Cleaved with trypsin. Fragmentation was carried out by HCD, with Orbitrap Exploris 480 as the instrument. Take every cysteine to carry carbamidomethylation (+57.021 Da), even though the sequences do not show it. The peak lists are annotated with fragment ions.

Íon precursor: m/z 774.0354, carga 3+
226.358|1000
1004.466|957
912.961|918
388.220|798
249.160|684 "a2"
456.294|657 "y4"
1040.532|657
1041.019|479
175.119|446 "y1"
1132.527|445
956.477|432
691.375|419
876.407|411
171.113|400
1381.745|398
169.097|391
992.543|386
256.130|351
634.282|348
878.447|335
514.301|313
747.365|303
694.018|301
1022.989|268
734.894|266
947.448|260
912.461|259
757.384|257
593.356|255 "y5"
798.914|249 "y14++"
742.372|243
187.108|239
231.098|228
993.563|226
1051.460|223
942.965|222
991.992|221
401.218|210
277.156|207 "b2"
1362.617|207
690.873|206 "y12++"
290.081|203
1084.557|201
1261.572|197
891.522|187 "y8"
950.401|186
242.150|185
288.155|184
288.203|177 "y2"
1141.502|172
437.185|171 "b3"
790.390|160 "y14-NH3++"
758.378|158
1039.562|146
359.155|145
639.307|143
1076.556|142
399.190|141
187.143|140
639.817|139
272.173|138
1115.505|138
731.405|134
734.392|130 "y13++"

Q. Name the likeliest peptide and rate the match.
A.
* YLCEGTESPYQTGQLHPAIR [0.90]
Likely co-fragmented peptide: GIAPASPMLGNASNPNKADIPER (3+), giving b2 171.113, b3 242.150, y3 401.218, y4 514.301, y9 1039.562